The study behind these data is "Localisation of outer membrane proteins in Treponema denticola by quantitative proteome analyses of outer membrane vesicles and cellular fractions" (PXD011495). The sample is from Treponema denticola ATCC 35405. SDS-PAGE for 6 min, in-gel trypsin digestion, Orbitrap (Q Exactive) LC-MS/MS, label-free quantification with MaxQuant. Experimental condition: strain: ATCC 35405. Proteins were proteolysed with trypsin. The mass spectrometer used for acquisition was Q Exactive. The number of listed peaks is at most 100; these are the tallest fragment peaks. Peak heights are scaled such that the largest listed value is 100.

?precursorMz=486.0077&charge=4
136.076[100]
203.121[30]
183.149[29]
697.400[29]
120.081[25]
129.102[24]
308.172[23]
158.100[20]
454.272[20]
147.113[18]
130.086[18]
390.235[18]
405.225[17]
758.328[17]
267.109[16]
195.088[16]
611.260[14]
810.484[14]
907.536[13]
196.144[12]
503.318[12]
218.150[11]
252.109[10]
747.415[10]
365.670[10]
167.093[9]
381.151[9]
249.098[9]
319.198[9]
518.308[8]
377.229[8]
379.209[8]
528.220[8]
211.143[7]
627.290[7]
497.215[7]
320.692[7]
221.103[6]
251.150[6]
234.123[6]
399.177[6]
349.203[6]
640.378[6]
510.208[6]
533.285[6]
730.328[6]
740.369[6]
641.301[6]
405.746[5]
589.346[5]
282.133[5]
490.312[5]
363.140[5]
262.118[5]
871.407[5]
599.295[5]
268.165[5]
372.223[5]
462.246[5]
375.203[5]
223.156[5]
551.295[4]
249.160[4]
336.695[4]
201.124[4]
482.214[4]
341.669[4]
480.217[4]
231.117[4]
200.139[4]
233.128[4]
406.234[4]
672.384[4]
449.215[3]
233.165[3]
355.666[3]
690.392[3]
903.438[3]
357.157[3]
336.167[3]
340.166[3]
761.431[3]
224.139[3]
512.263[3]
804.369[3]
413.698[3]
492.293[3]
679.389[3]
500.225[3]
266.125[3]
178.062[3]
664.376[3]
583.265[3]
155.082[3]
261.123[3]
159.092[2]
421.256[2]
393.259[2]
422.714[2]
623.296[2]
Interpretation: MVEHNFLYPLGHIATAK - confident
Mods: none; Calculated monoisotopic mass: 1939.9978 Da; Precursor error: +2.0 ppm; Share of listed intensity explained: 76%; Bonds covered: 14 of 16; Protein match: AMP-binding protein (TDE_0040, Q73RP5)
Explained peaks:
mz,ion
120.081,imm. F
129.102,y1-H2O
130.086,y1-NH3
136.076,imm. Y
147.113,y1
167.093,GH-CO internal
183.149,PL-CO internal
195.088,GH internal
200.139,y2-H2O
201.124,y2-NH3
203.121,a2
211.143,PL internal
218.150,y2
223.156,HI-CO internal
231.117,b2
233.128,YP-CO internal
234.123,NF-CO internal
249.098,EH-H2O internal
251.150,HI internal
252.109,HN internal
261.123,YP internal
262.118,NF internal
267.109,EH internal
268.165,PLG internal
308.172,LGH internal
319.198,y3
320.692,y6^2
349.203,y7^2
363.140,EHN-H2O internal
372.223,y4-H2O
375.203,NFL internal
379.209,GHIA internal
381.151,EHN internal
390.235,y4
399.177,HNF internal
405.225,PLGH internal
405.746,y8^2
421.256,LGHI internal
454.272,y9^2
480.217,VEHN internal
497.215,b4
503.318,y5
512.263,HNFL internal
518.308,PLGHI internal
528.220,EHNF internal
583.265,a5
589.346,PLGHIA internal
611.260,b5
640.378,y6
679.389,y7-H2O
697.400,y7
758.328,b6
810.484,y8
871.407,b7
907.536,y9